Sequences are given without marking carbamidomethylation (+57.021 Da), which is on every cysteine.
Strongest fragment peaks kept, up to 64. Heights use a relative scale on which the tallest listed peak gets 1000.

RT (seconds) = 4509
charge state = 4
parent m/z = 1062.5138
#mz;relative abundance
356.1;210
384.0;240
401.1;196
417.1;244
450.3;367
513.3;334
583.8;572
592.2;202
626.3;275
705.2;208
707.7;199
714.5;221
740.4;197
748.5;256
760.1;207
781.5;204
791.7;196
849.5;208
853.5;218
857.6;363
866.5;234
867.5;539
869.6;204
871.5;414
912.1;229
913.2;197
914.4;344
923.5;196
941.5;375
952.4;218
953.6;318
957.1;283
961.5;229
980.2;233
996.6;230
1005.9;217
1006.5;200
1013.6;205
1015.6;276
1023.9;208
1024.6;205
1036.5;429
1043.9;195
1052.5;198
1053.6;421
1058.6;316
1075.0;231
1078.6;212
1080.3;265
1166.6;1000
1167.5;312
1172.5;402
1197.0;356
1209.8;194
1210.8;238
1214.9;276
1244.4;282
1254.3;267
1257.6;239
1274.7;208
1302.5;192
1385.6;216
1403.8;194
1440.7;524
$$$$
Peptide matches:
* LTNTYCLVAIGGSENFYSVFEGELSDTIPVVHASIAGCR (very likely)
Modifications: only the fixed ones; Calculated monoisotopic mass: 4246.0351 Da; Bond coverage: 9 of 38; Source protein: Eukaryotic translation initiation factor 6 (EIF6, P56537); Precursor neutral mass: 4246.026 Da; Residues the ladder does not order: L1-L7, V8-A9, I10-F16, S18-F20, G22-S25, D26-I28, P29-V31, H32-R39
Ions assigned: 1166.6 (y11); 583.8 (y11^2); 1036.5 (b9); 871.5 (y8); 1172.5 (y22^2); 941.5 (y18^2); 1167.5 (y11 M+1); 1254.3 (y23^2); 748.5 (y14^2); 866.5 (b7); 952.4 (y9-H2O or b17^2); 853.5 (y8-H2O); 1005.9 (y19^2); 1052.5 (y10-NH3)

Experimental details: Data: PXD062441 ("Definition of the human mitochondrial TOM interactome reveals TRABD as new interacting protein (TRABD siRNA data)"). Sample: Homo sapiens. Experimental condition: strain: HEK293 Flp-In T-REx; material: whole cell lysate; medium: SILAC DMEM high glucose with 10% dialyzed FBS; time: 72 h after siRNA transfection; silac mix: TRABD siRNA versus non-targeting siRNA. The protein sample was treated with trypsin for digestion. MS instrument: Orbitrap Ascend | fragmentation: HCD. Fragment tolerance: 0.5 m/z.